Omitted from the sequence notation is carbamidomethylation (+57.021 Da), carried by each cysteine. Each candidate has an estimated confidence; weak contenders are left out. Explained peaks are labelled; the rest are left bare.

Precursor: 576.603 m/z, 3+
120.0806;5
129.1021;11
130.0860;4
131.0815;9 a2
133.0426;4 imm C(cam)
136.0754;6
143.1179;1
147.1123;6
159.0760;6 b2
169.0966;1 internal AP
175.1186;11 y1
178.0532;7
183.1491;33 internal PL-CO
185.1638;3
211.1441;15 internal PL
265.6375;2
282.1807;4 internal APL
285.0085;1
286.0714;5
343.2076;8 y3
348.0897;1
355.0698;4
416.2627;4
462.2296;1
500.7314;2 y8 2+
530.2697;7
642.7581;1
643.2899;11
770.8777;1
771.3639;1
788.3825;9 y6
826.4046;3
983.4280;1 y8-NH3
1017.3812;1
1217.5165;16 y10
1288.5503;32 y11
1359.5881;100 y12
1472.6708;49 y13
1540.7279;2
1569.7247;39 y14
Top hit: SAPLAAGCPDRCEPAR, 99%
Modified residues: only the fixed ones
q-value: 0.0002
Observed mass: 1726.787 Da

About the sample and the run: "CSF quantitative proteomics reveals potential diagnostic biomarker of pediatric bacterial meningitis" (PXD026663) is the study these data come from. The sample derives from Homo sapiens. Conditions of this sample: material: cerebrospinal fluid. Proteins were proteolysed with trypsin. Spectra from Q Exactive. Peaks come from MaxQuant's processed lists, in which most multiply charged fragments are given as 1+.